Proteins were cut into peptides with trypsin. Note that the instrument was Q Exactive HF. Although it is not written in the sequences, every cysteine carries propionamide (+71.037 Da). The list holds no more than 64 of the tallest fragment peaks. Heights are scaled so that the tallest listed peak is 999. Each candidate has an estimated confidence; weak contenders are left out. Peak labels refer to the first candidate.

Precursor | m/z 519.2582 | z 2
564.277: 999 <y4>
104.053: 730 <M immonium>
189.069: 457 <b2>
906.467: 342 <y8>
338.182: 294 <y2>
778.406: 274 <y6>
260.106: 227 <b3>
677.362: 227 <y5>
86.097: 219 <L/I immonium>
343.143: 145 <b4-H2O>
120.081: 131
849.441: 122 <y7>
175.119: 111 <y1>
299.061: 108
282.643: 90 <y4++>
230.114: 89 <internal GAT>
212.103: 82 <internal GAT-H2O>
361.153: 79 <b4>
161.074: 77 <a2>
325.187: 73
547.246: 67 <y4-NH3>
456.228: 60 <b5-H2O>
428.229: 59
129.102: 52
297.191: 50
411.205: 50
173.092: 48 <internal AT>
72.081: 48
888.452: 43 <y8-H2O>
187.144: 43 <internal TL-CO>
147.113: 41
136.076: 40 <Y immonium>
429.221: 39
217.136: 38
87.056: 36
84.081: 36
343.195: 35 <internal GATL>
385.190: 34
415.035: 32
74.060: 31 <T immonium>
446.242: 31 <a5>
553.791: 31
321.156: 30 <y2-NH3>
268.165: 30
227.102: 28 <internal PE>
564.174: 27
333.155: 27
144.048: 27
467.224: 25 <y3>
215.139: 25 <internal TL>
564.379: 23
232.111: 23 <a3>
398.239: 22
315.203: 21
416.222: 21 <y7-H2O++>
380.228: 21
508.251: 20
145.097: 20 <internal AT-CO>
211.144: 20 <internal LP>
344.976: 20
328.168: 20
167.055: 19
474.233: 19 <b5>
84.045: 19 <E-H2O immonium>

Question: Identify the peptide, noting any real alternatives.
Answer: MGATLPEYR
Probability: 99%
Alternative assignments: none close

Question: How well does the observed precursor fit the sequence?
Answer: Calculation gives m/z 519.2579, hence an error of +0.7 ppm.